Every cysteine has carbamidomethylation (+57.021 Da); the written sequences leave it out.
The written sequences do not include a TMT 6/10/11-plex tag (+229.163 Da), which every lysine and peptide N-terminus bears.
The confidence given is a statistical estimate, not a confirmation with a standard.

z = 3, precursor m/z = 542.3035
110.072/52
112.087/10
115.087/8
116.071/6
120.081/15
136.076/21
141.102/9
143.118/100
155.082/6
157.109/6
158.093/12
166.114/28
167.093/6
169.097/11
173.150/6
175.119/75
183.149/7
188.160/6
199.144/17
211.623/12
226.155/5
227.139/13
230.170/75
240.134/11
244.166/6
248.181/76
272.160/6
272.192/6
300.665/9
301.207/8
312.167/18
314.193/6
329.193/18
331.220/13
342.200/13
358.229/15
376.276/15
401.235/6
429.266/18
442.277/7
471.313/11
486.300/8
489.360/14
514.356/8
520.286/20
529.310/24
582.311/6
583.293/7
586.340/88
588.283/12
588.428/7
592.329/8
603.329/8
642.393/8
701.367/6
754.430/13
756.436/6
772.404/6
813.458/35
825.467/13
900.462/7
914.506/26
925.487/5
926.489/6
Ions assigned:
| m/z | ion |
|---|---|
| 112.087 | Imm-R-NH3 |
| 157.109 | y1-H2O |
| 158.093 | y1-NH3 |
| 166.114 | y2²⁺ |
| 175.119 | y1 |
| 230.170 | cleaved tag |
| 240.134 | internal PAA |
| 272.160 | internal ALS |
| 300.665 | y5²⁺ |
| 301.207 | b1 |
| 314.193 | y2-NH3 |
| 331.220 | y2 |
| 358.229 | b2 |
| 471.313 | b3 |
| 520.286 | y10²⁺ |
| 582.311 | y5-H2O |
| 583.293 | y5-NH3 |
| 586.340 | b4 |
| 754.430 | b6 |
| 825.467 | b7 |
| 925.487 | y9-NH3 |
| 926.489 | y9-NH3+i |
Hits:
1. AGLDPAALSPGDRR, 0.99
Monoisotopic mass: 1623.8896 Da; Bond coverage: 9 of 13; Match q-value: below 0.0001; Protein: Uncharacterized lipoprotein syc1174_c (syc1174_c, P08452); Observed mass: 1623.889 Da
Further peaks fit a co-eluting peptide: NEDIAQHVLK (3+), giving y1 376.276, y2 489.360, b3 588.283, y3 588.428, b4 701.367, b5 772.404, b6 900.462

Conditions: organism=Synechococcus elongatus PCC 7942 = FACHB-805. Sample conditions: strain: PCC 7942. The digesting enzyme was trypsin. Acquisition instrument: Q Exactive HF.